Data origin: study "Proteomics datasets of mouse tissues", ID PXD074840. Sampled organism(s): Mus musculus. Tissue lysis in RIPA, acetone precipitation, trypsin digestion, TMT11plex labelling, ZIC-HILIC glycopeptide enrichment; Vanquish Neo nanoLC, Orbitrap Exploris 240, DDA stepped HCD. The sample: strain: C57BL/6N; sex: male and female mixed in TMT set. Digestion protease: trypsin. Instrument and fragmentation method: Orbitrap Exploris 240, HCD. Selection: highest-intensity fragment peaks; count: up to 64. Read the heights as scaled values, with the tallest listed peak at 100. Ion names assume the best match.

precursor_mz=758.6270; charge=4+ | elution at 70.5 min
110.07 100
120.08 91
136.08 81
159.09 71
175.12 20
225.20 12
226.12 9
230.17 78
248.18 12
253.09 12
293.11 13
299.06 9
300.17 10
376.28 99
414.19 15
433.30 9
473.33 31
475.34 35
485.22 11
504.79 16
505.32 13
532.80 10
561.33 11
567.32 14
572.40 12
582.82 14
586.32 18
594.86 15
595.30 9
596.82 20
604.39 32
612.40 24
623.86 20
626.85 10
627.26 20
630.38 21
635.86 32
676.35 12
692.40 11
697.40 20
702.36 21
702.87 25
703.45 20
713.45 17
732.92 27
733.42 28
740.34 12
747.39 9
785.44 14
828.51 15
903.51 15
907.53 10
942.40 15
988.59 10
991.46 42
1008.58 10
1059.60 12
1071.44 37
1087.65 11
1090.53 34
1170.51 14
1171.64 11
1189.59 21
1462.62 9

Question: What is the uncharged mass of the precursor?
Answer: It is 3030.479 Da, since (m/z − 1.00728) × 4 gives that value.

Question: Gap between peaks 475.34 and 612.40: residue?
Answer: The difference is 137.06, which corresponds to histidine (H), residue mass 137.06.

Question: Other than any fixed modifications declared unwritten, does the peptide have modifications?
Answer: Yes, it has carbamidomethylation on C5 and a TMT 6/10/11-plex tag on K23.

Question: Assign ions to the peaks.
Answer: 376.28 is y1, 475.34 is y2, 612.40 is y3, 713.45 is y4, 907.53 is y6, 1008.58 is y7, 504.79 is y7++, 1171.64 is y8, 586.32 is y8++, 635.86 is y9++, 692.40 is y10++, 785.44 is y11++, 253.09 is b2, 627.26 is b5, 740.34 is b6, 414.19 is b7++, 942.40 is b8, 1071.44 is b9, 1170.51 is b10, 1462.62 is b12, 626.85 is y9-H2O++, 293.11 is int. YE, 300.17 is int. WL, 110.07 is immonium H, 136.08 is immonium Y, 159.09 is immonium W, 230.17 is cleaved tag

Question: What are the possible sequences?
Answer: HDTLC[Carbamidomethyl]ISDEVYEWLVYTGHTHVK[TMT6plex] (99%)

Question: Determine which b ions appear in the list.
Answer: b2, b5, b6, b7, b8, b9, b10 and b12.

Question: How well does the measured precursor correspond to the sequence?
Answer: The calculated m/z comes out at 758.6260, for an error of +1.3 ppm.